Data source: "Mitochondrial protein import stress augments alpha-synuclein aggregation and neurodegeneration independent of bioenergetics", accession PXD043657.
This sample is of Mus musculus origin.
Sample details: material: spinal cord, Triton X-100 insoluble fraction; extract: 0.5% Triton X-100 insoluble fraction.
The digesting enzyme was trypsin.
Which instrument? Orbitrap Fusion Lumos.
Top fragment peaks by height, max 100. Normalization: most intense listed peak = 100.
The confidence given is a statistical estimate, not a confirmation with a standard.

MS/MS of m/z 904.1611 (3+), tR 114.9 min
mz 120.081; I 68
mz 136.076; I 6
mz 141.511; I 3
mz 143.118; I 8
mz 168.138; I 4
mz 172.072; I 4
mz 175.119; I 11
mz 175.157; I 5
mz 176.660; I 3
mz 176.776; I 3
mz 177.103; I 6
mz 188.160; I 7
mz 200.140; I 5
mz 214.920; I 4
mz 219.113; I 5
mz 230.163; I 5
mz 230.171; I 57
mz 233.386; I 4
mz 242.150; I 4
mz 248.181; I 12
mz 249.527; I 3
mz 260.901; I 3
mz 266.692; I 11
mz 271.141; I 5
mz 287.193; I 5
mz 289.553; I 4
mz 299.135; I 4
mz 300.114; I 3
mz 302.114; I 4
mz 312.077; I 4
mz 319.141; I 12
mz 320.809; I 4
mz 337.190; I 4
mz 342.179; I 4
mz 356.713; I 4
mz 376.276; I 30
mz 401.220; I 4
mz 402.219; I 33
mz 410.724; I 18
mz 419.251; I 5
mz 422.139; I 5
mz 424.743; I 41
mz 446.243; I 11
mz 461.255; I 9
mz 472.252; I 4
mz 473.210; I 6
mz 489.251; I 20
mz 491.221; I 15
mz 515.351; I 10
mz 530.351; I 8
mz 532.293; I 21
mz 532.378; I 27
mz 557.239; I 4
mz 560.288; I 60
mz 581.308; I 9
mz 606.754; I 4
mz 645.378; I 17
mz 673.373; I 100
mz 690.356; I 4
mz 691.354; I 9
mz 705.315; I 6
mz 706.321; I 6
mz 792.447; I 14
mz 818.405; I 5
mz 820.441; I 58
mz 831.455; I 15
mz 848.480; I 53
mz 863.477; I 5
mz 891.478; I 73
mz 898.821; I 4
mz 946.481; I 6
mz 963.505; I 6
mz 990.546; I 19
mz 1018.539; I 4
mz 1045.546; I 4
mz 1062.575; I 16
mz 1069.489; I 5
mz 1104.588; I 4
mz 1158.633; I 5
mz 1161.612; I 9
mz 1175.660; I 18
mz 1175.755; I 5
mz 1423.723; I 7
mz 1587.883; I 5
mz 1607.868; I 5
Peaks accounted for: y1 +K[TMT6plex] = 376.276 | y2 +R = 532.378 | y2 2+ = 266.692 | y6 = 848.480 | y6 2+ = 424.743 | y7 +D = 963.505 | y8 +V = 1062.575 | y9 +L = 1175.660 | b1 +[TMT6plex]-G = 287.193 | b2 +D = 402.219 | b3 +S = 489.251 | b4 +A = 560.288 | b5 +L = 673.373 | b6 +F = 820.441 | b7 +A = 891.478 | b8 +V = 990.546 | b9 +N = 1104.588 | b10 +G = 1161.612 | y2-NH3 = 515.351 | y6-NH3 = 831.455 | y7-NH3 = 946.481 | y8-NH3 = 1045.546 | y9-NH3 = 1158.633 | a3 = 461.255 | a4 = 532.293 | a5 = 645.378 | a6 = 792.447 | a7 = 863.477 | int(NG) = 172.072 | int(FA) = 219.113 | int(VNG) = 271.141 | int(NGF) = 319.141 | int(AVNG) = 342.179 | F immonium = 120.081 | whole tag = 230.171
Ranking:
* [TMT6plex]-GDSALFAVNGFNILVDGGSDRK[TMT6plex], 0.99
Modifications: a TMT 6/10/11-plex tag on the N-terminus and a TMT 6/10/11-plex tag on K22
Theoretical neutral mass: 2709.4492 Da
Explained intensity: 75%
Source protein: Microtubule-associated protein 1A (Map1a, Q9QYR6)
Position in protein: 48-69
Taxon: Mus musculus